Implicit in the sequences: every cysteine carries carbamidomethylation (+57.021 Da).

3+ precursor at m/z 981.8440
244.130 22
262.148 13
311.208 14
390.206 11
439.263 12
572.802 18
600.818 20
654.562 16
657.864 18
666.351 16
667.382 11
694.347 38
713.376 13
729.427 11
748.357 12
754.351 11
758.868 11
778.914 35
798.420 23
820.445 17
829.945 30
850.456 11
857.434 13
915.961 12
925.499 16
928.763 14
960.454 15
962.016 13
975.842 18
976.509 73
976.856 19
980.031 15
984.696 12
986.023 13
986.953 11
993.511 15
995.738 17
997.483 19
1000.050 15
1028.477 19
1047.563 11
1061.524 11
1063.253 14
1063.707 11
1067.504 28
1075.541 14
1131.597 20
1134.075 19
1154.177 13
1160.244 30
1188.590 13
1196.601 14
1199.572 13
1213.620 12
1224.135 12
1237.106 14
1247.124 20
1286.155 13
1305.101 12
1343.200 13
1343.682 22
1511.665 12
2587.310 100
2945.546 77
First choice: IGSVPVLEPHDIVAETLNTYEYLQSR
Confidence: 90%
Other possibilities: none found
Elemental formula: C132H207N33O43
Precursor mass error: +2.6 ppm
Intensity explained: 28%
Bonds covered: 9 of 25
Protein match: histidine kinase (SAMN05444388_101338, A0A1M5GBE1)
Species: Flavobacterium johnsoniae
Stretches of unproven order: I1-S3, P5-D11, I12-A14, T16-T19, Y20-E21, Y22-L23, S25-R26
Peak assignments: 244.130 (GSV internal), 262.148 (y2), 390.206 (y3), 572.802 (b11^2+), 666.351 (y5), 694.347 (y11^2+), 758.868 (y12^2+), 778.914 (b15^2+), 820.445 (b16-18^2+), 975.842 (prec-18^3+), 993.511 (b19^2+), 1237.106 (y21-17^2+), 1343.682 (y23^2+), 2587.310 (y22)

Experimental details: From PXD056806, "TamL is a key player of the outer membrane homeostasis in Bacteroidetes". The sample originates from Flavobacterium johnsoniae. Recorded for this sample: medium: CYE medium. The proteins were cleaved with trypsin. The instrument used was timsTOF Pro.